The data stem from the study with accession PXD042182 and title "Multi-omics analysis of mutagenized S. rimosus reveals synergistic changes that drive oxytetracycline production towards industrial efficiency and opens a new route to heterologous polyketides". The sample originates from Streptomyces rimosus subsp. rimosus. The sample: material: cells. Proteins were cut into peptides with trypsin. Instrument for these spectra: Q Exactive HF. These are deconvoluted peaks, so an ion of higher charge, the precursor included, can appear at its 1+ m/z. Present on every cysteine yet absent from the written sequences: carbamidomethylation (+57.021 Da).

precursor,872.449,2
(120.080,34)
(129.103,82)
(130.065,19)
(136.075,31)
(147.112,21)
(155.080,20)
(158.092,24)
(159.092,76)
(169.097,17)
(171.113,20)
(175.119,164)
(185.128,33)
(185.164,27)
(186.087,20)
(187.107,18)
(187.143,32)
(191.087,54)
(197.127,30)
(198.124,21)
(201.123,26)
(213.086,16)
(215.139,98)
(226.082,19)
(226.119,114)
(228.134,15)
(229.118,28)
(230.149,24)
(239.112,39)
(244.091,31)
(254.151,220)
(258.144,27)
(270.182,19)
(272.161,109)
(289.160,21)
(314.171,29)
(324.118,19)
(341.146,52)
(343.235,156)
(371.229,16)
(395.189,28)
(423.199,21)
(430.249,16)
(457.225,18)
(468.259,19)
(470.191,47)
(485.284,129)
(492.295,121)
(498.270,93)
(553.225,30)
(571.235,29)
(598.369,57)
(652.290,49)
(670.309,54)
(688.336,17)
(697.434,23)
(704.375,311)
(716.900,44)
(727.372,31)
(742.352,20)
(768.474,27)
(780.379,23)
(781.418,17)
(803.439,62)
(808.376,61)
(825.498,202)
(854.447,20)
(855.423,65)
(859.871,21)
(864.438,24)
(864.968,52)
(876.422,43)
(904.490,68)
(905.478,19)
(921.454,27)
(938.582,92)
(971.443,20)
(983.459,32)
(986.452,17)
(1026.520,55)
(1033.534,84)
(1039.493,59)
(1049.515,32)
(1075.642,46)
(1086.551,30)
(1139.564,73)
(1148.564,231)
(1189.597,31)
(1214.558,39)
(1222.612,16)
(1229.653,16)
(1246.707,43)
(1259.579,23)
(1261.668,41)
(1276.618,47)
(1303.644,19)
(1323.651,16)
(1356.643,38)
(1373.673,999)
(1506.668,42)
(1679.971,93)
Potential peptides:
- ITGVPQDETVPDAFVR | 0.99
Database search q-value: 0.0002 | Precursor neutral mass: 1742.883 Da | Stretches of unproven order: I1-T2, P11-D12, F14-V15
Fragment ions: y1 175.119; y4 492.295; y6 704.375; y7 803.439; y8 904.490; y9 1033.534; y10 1148.564; y11 1276.618; y12 1373.673; b2 215.139; b3 272.161; b4 371.229; b13 1323.651; y1-NH3 158.092; y12-NH3 1356.643; b2-H2O 197.127; b3-H2O 254.151; a2 187.143; a4 343.235; int PQ-CO 198.124; int TV 201.123; int PD 213.086; int PQ 226.119; int QD 244.091; int TGV 258.144; int PQD 341.146; int PQDE 470.191; int PQDET 571.235; int PQDETV 670.309; immonium F 120.080